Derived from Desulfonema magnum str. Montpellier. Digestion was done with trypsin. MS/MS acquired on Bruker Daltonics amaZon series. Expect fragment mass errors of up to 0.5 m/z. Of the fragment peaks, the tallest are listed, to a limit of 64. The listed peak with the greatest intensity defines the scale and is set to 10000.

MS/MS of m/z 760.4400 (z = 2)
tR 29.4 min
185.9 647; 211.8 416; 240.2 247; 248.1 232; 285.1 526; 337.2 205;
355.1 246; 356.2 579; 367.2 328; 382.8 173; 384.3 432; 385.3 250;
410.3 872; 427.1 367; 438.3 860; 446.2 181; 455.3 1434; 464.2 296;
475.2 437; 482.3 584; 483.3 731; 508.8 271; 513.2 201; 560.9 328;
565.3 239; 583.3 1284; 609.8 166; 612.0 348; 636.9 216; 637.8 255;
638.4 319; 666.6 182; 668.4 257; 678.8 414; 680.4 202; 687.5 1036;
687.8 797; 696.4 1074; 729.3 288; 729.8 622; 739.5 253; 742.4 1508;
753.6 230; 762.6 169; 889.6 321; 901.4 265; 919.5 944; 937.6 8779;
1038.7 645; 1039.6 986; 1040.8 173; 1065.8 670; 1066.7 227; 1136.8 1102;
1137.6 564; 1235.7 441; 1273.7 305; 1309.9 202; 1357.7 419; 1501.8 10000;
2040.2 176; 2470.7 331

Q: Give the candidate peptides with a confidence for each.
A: GQVVAKPGSITPHTK
Conf.: 99%

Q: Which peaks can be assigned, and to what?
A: 248.1 y2, 285.1 b3, 356.2 a4, 384.3 b4, 385.3 y3, 438.3 b5-NH3, 455.3 b5, 464.2 y4-H2O, 482.3 y4, 583.3 y5 or b6, 636.9 b13^2+, 680.4 b7, 687.5 b14^2+, 696.4 y6, 919.5 b10-H2O or y9-H2O, 937.6 y9, 1038.7 b11, 1065.8 y10, 1066.7 y10 iso1, 1136.8 y11, 1137.6 y11 iso1, 1235.7 y12

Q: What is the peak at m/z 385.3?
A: That peak, m/z 385.3, is y3: the last 3 residues (HTK), charge 1+.

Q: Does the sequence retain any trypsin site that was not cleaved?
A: Missed sites: 0.

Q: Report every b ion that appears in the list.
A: b3, b4, b5, b7, b11, b13 and b14.